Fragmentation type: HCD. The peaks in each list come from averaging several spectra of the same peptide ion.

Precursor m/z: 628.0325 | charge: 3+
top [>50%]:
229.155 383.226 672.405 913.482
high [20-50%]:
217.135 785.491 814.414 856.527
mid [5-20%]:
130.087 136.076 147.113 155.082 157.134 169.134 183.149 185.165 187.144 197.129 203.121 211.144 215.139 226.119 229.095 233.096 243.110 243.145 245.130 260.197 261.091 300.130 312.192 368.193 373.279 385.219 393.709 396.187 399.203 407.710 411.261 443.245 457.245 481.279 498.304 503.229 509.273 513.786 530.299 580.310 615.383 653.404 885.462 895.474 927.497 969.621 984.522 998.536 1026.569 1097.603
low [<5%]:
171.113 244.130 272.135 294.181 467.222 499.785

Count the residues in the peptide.
Peptide length = 18 residues.

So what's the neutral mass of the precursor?
A neutral mass of 1881.076 Da follows from (m/z − 1.00728) × 3.

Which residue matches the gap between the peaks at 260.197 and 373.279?
Subtraction gives 113.082, which matches the residue mass of leucine or isoleucine (L/I) (113.084).

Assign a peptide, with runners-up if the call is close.
MENKPTLVIALGGNALLK
Conf.: 0.99

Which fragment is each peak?
147.113 → y1
260.197 → y2
373.279 → y3
187.144 → y3^2
615.383 → y6
672.405 → y7
785.491 → y8
856.527 → y9
261.091 → b2
503.229 → b4
814.414 → b7
407.710 → b7^2
913.482 → b8
457.245 → b8^2
1026.569 → b9
513.786 → b9^2
1097.603 → b10
130.087 → y1-17
243.110 → b4-18^2
895.474 → b8-18
233.096 → a2
171.113 → internal-LG
197.129 → internal-TL-18
215.139 → internal-TL
229.095 → internal-GGN
243.145 → internal-NK
294.181 → internal-PTL-18
300.130 → internal-GGNA
312.192 → internal-PTL
411.261 → internal-PTLV

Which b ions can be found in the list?
b2, b4, b7, b8, b9 and b10.

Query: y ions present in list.
y1, y2, y3, y6, y7, y8 and y9.

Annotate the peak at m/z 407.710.
m/z 407.710 = b7^2; the first 7 residues (MENKPTL), charge 2+.